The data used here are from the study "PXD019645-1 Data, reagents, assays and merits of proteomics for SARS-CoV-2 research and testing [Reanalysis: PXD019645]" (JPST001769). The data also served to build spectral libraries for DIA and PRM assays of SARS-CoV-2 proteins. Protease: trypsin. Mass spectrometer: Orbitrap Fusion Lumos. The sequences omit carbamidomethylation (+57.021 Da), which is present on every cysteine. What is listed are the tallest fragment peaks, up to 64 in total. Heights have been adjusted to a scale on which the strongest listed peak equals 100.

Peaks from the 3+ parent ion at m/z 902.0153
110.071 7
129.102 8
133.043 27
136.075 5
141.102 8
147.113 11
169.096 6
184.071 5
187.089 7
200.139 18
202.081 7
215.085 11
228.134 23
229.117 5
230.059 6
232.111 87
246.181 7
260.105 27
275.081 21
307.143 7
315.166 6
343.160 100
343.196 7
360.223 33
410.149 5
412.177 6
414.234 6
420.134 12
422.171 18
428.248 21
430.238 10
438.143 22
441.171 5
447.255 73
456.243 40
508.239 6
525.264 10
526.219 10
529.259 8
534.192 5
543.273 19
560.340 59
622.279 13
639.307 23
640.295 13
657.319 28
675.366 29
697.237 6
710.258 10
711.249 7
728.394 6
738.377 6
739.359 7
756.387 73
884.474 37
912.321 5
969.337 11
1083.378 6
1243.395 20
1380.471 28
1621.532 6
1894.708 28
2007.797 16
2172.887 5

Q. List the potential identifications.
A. CVCNYLGTVQEHCNGSDCQCDK 0.99

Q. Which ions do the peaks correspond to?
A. 110.071 = Imm-H | 129.102 = y1-H2O | 133.043 = a1 | 136.075 = Imm-Y | 147.113 = y1 | 232.111 = a2 | 260.105 = b2 | 420.134 = b3 | 422.171 = y3 | 438.143 = internal CNY | 697.237 = b5 | 710.258 = y5 | 912.321 = y7 | 969.337 = y8 | 1083.378 = y9 | 1243.395 = y10 | 1380.471 = y11 | 1894.708 = y16 | 2007.797 = y17